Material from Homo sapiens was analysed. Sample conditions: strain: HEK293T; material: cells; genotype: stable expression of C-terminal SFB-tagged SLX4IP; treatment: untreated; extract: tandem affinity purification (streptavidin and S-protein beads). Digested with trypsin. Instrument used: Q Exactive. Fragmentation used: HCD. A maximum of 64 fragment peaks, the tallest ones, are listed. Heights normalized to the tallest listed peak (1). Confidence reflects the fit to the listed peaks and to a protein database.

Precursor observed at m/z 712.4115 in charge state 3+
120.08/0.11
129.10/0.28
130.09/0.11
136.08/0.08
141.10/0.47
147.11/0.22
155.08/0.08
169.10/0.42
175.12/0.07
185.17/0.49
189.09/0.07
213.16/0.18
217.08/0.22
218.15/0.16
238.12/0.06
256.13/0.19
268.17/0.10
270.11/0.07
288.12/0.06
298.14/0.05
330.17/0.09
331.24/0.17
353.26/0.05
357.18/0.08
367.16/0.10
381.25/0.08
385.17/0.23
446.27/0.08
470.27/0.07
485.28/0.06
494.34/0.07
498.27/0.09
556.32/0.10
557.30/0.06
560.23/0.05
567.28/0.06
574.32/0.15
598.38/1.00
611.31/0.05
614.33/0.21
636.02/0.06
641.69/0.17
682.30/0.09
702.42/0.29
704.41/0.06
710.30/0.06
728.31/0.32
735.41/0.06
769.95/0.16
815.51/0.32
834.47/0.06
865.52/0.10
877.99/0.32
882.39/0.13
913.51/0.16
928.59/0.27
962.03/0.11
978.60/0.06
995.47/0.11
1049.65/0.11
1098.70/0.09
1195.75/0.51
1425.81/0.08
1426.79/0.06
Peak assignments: 147.11 y1; 218.15 y2; 331.24 y3; 446.27 y4; 574.32 y5; 702.42 y6; 815.51 y7; 928.59 y8; 1098.70 y10; 1195.75 y11; 598.38 y11++; 1425.81 y13; 769.95 y14++; 834.47 y15++; 877.99 y16++; 913.51 y17++; 962.03 y18++; 641.69 y18+++; 213.16 b2; 381.25 b4; 129.10 y1-H2O; 130.09 y1-NH3; 556.32 y5-H2O; 557.30 y5-NH3; 704.41 y13-H2O++; 185.17 a2; 353.26 a4; 141.10 internal PA-CO; 155.08 internal PG; 169.10 internal PA; 189.09 internal SE-CO; 217.08 internal SE; 238.12 internal PAS-H2O; 256.13 internal PAS; 268.17 internal PGL; 270.11 internal DPG; 288.12 internal ASE; 330.17 internal SEL; 357.18 internal QDL; 385.17 internal PASE; 485.28 internal LKQD; 494.34 internal PGLLL
Plausible peptides:
1) VLPASELS[Formyl]DPGLLLKQDLAK | 85%
2) anything else | 15%
PTMs: formylation on S8 | Calculated mass: 2134.1885 Da | Share of listed intensity explained: 79% | Bonds covered: 16 of 19 | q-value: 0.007 | Precursor neutral mass: 2134.213 Da